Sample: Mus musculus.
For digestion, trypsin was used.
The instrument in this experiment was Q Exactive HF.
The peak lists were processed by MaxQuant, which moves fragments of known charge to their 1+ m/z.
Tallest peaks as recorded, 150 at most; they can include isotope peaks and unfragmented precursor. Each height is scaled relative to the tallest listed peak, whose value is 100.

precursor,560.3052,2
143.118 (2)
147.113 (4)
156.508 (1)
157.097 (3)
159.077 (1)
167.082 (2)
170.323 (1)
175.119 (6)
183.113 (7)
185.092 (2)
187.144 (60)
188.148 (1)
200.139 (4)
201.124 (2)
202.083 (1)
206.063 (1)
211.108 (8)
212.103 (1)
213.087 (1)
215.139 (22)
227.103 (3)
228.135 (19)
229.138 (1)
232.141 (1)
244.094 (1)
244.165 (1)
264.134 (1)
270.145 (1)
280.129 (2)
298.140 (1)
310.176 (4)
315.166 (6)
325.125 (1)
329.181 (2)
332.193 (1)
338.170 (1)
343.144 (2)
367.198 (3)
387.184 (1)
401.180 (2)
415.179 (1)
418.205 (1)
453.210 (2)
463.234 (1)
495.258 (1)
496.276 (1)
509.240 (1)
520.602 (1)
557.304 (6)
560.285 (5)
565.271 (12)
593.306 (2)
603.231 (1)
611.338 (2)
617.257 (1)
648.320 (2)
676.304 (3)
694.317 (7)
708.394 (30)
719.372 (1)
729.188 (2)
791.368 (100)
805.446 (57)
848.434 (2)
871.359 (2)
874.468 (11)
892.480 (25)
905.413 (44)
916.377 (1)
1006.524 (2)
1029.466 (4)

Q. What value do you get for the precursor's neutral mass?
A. The calculation (m/z − 1.00728) × 2 returns 1118.596 Da.

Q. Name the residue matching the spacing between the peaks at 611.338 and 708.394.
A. Gap of 97.056 observed, consistent with residue mass 97.053 for proline (P).

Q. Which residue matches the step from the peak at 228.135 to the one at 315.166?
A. Measured gap 87.031 versus residue mass 87.032: a match to serine (S).

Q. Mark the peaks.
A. 147.113: y1 | 310.176: y2 | 611.338: y5 | 708.394: y6 | 805.446: y7 | 892.480: y8 | 1006.524: y9 | 228.135: b2 | 315.166: b3 | 874.468: y8-H2O | 211.108: b2-NH3 | 298.140: b3-NH3 | 200.139: a2 | 496.276: int(PPSTI) | 229.138: b2+i

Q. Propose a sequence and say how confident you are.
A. LNSPPSTIYK (prob. 99%)